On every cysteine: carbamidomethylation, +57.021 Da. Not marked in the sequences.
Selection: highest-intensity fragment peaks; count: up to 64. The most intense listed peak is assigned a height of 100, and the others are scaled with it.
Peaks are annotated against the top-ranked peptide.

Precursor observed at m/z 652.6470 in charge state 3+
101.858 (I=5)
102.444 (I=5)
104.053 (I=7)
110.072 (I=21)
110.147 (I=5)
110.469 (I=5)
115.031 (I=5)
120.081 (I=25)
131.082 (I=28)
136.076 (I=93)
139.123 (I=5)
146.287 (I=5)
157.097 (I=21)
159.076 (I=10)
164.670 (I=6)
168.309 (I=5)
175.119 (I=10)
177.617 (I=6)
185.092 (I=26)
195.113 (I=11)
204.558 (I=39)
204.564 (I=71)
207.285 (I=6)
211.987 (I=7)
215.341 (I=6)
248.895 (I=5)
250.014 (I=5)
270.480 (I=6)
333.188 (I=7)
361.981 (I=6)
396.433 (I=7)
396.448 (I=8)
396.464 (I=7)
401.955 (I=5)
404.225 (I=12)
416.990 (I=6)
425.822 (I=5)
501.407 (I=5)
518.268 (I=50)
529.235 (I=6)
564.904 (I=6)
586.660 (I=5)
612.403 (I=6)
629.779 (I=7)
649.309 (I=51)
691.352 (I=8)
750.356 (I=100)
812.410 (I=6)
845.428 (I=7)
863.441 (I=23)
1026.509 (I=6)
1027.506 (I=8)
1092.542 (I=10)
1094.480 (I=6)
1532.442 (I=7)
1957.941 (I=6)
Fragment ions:
175.119: y1
333.188: y3
404.225: y4
518.268: y5
649.309: y6
750.356: y7
863.441: y8
1026.509: y9
159.076: b2
845.428: y8-H2O
131.082: a2
157.097: int(PS-CO)
185.092: int(PS)
104.053: M immonium
136.076: Y immonium
Putative peptide: SAPSPTSNSTYLTMNAASR (near certain)
Monoisotopic mass: 1954.9055 Da
Precursor error: +7.0 ppm
Cleavages seen: 9 of 18
Species: Homo sapiens
Measured neutral mass: 1954.919 Da
Stretches of unproven order: S1-A2, P3-T10, A17-S18

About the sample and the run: Organism: Homo sapiens. The protease here was trypsin. Ions fragmented via HCD.